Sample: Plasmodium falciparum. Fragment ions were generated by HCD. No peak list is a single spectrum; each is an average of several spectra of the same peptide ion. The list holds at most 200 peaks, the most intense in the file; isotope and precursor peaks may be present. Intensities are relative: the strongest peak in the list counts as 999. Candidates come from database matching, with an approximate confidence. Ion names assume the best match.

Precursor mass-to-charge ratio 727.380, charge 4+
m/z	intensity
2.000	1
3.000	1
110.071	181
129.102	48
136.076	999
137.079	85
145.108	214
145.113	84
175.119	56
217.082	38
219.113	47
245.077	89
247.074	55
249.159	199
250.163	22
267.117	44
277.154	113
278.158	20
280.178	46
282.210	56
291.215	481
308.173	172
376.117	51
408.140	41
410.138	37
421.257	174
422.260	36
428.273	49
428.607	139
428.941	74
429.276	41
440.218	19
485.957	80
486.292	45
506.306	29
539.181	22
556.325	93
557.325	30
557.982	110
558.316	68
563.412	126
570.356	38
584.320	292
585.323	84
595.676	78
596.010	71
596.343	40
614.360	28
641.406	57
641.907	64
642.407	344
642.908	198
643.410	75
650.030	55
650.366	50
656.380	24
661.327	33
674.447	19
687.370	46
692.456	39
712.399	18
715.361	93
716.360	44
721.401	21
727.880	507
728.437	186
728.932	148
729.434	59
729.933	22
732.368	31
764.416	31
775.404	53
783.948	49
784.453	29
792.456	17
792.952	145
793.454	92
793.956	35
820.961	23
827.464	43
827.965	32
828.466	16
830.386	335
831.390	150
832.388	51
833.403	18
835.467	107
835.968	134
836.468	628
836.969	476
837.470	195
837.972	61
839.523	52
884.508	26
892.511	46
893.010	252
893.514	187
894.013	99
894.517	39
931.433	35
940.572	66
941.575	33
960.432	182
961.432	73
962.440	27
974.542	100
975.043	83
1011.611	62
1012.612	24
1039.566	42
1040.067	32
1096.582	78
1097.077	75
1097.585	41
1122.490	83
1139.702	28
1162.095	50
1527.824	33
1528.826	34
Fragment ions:
- 291.22: y1
- 563.41: y2
- 282.21: y2²⁺
- 692.46: y3
- 839.52: y4
- 940.57: y5
- 1011.61: y6
- 506.31: y6²⁺
- 642.41: y7²⁺
- 428.61: y7³⁺
- 485.96: y9³⁺
- 792.95: y10²⁺
- 836.47: y11²⁺
- 557.98: y11³⁺
- 893.01: y12²⁺
- 595.68: y12³⁺
- 974.54: y13²⁺
- 650.03: y13³⁺
- 1096.58: y15²⁺
- 1162.10: y16²⁺
- 308.17: b1
- 421.26: b2
- 584.32: b3
- 715.36: b4
- 830.39: b5
- 1122.49: b7
- 674.45: y3-H2O
- 783.95: y10-H2O²⁺
- 827.46: y11-H2O²⁺
- 280.18: a1
- 556.33: a3
- 687.37: a4
- 217.08: int SE
- 245.08: int DE
- 247.07: int MD
- 249.16: int LY-CO
- 277.15: int LY
- 376.12: int MDE
- 408.14: int DEY
- 410.14: int YMD
- 539.18: int YMDE
- 650.37: int TFEK[iTRAQ4plex]
- 136.08: imm(Y)
- 145.11: whole tag
- 137.08: imm(Y) M+1
- 250.16: int LY-CO M+1
- 278.16: int LY M+1
- 422.26: b2 M+1
- 428.94: y7³⁺ M+1
- 429.28: y7³⁺ M+2
- 486.29: y9³⁺ M+1
- 557.33: a3 M+1
- 558.32: y11³⁺ M+1
- 585.32: b3 M+1
- 596.01: y12³⁺ M+1
- 596.34: y12³⁺ M+2
- 642.91: y7²⁺ M+1
- 643.41: y7²⁺ M+2
- 716.36: b4 M+1
- 784.45: y10-H2O²⁺ M+1
- 793.45: y10²⁺ M+1
- 793.96: y10²⁺ M+2
- 827.97: y11-H2O²⁺ M+1
- 828.47: y11-H2O²⁺ M+2
- 831.39: b5 M+1
- 832.39: b5 M+2
- 833.40: b5 M+3
- 836.97: y11²⁺ M+1
- 837.47: y11²⁺ M+2
- 837.97: y11²⁺ M+3
- 893.51: y12²⁺ M+1
- 894.01: y12²⁺ M+2
- 894.52: y12²⁺ M+3
- 941.58: y5 M+1
- 975.04: y13²⁺ M+1
- 1012.61: y6 M+1
- 1097.08: y15²⁺ M+1
- 1097.59: y15²⁺ M+2
Hits:
#1 [iTRAQ4plex]-YLYMDEYLSEGDK[iTRAQ4plex]ATFEK[iTRAQ4plex]K[iTRAQ4plex] (prob. 0.99)
Modifications: an iTRAQ 4-plex tag on the N-terminus, an iTRAQ 4-plex tag on K13, an iTRAQ 4-plex tag on K18 and an iTRAQ 4-plex tag on K19 | Molecular formula: C122[13C]12H204N26[15N]4O39S | Calculated mass: 2905.4907 Da | Explained intensity: 77% | Backbone bonds with an ion: 17 of 18 | Protein: High molecular weight rhoptry protein 2 (RhopH2, C0H571) | Protein's organism: Plasmodium falciparum